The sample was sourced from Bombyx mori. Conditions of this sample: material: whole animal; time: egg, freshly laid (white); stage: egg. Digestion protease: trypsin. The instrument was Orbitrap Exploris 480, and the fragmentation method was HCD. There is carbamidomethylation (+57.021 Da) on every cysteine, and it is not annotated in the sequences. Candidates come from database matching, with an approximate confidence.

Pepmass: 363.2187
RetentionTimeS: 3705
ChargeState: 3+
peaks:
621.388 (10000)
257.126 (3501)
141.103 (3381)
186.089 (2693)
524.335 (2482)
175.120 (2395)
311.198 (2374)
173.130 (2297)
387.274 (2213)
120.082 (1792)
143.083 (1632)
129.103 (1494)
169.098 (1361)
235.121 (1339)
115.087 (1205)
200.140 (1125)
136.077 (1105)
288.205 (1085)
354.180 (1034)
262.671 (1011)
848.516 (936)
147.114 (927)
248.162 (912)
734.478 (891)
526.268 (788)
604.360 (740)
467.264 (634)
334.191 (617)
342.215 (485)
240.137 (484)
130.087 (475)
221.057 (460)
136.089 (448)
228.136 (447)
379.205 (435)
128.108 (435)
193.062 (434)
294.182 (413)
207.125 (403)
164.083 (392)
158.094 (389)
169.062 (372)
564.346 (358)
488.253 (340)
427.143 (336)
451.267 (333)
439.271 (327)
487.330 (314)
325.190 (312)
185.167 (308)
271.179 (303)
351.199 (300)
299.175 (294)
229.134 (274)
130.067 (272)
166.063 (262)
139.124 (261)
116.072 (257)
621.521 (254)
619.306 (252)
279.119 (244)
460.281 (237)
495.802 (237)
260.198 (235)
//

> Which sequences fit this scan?
PAANLPHVLR
Reliability: high

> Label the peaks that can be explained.
115.087 internal AA-CO, 141.103 a2, 143.083 internal AA, 158.094 y1-NH3, 169.098 b2, 175.120 y1, 186.089 internal AN, 200.140 internal NL-CO, 207.125 internal PH-CO, 228.136 internal NL, 235.121 internal PH, 240.137 b3, 257.126 internal AAN, 262.671 y4(2+), 271.179 y2-NH3, 288.205 y2, 299.175 internal ANL, 311.198 y5(2+), 325.190 internal NLP, 334.191 internal PHV, 354.180 b4, 387.274 y3, 439.271 a5, 460.281 y8(2+), 467.264 b5, 495.802 y9(2+), 524.335 y4, 604.360 y5-NH3, 621.388 y5, 734.478 y6, 848.516 y7

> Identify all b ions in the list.
b2, b3, b4 and b5.